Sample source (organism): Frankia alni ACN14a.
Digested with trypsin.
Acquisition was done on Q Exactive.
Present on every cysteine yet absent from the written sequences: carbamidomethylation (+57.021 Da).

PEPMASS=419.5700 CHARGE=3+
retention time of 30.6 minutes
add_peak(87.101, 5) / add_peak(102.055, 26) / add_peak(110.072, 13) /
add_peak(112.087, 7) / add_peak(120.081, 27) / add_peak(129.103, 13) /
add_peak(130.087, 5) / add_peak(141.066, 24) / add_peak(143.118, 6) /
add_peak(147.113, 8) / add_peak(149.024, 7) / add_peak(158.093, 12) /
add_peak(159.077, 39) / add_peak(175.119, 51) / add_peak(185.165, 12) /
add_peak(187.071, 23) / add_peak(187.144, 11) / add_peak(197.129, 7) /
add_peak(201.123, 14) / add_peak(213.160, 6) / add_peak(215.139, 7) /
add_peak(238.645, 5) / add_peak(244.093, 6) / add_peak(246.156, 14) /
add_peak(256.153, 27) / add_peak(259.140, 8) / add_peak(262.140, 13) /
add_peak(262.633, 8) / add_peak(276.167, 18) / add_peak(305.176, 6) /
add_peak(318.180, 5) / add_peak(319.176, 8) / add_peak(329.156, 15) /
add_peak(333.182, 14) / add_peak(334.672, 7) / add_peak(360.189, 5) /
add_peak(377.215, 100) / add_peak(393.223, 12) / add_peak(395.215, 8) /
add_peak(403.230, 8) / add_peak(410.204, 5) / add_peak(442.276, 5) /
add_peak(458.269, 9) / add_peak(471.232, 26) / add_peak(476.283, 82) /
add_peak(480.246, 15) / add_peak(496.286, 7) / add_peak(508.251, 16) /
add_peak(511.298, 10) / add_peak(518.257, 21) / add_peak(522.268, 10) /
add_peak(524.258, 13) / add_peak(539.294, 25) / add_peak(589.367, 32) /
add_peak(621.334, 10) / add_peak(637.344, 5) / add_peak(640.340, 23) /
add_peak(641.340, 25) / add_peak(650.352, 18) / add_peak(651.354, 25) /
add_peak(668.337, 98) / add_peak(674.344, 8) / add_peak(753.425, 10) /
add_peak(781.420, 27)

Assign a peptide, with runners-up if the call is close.
GDRPLEIVTTR
Estimated probability: 99%
Alternatives: nothing close

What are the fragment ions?
- y(1), 175.119
- y(2), 276.167
- y(3), 377.215
- y(4), 476.283
- y(4)^2+, 238.645
- y(5), 589.367
- b(3), 329.156
- b(5), 539.294
- b(6), 668.337
- b(6)^2+, 334.672
- b(7), 781.420
- y(1)-NH3, 158.093
- y(2)-NH3, 259.140
- y(3)-NH3, 360.189
- y(4)-H2O, 458.269
- b(5)-NH3, 522.268
- a(5), 511.298
- a(6), 640.340
- a(7), 753.425
- IV-CO internal, 185.165
- VT internal, 201.123
- IV internal, 213.160
- RPLE internal, 496.286
- imm. E, 102.055
- imm. R-NH3, 112.087

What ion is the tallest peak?
The ion at m/z 377.215 is y(3), corresponding to the last 3 residues (TTR), charge 1+.

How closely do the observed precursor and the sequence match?
The m/z calculates to 419.5701, so the error is -0.2 ppm.

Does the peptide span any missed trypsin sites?
None.

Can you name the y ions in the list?
y1, y2, y3, y4 and y5.